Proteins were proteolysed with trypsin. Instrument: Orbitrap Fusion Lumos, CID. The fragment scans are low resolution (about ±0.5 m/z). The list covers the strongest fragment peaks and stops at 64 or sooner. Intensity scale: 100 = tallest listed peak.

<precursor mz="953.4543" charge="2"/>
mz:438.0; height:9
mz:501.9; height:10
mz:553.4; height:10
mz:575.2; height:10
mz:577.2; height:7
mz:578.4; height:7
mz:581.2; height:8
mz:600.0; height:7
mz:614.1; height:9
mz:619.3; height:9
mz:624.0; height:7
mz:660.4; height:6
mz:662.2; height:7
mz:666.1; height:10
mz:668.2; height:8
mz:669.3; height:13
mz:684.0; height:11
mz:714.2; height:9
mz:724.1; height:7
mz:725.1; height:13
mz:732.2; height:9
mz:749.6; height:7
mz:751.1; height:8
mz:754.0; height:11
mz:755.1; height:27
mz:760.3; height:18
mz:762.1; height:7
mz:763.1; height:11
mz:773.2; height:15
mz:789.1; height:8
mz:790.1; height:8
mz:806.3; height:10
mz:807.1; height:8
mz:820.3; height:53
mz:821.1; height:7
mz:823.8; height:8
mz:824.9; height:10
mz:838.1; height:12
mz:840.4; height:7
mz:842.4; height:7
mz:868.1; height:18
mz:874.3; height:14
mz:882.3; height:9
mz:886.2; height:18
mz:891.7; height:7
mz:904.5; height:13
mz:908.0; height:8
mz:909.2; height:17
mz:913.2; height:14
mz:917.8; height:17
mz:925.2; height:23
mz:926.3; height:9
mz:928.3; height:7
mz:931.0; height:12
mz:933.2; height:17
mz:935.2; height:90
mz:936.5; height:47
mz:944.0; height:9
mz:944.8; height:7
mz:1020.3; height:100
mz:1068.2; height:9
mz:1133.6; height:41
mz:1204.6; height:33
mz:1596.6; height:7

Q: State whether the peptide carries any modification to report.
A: Yes, this peptide has N-ethylmaleimide on C3.

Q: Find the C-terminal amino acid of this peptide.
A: Residue: lysine (K).

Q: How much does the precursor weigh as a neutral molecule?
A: Taking the proton mass 1.00728 off the m/z and then multiplying by 2 gives 1904.894 Da.

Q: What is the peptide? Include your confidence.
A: TGC[+125.0477]DSLAISIGTSHGAYK
Chance of being right: 0.99

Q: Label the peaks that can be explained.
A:
- 1020.3: y10
- 820.3: y8
- 1133.6: y11
- 1204.6: y12
- 755.1: b7-H2O
- 868.1: b8-H2O
- 760.3: y15++
- 886.2: b8
- 933.2: y9
- 773.2: b7
- 874.3: y16++
- 684.0: b6-H2O
- 763.1: y7
- 575.2: y5
- 501.9: b4
- 438.0: y4
- 1596.6: b16
- 821.1: y8 M+1
- 662.2: y6

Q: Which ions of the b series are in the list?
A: b4, b7, b8 and b16.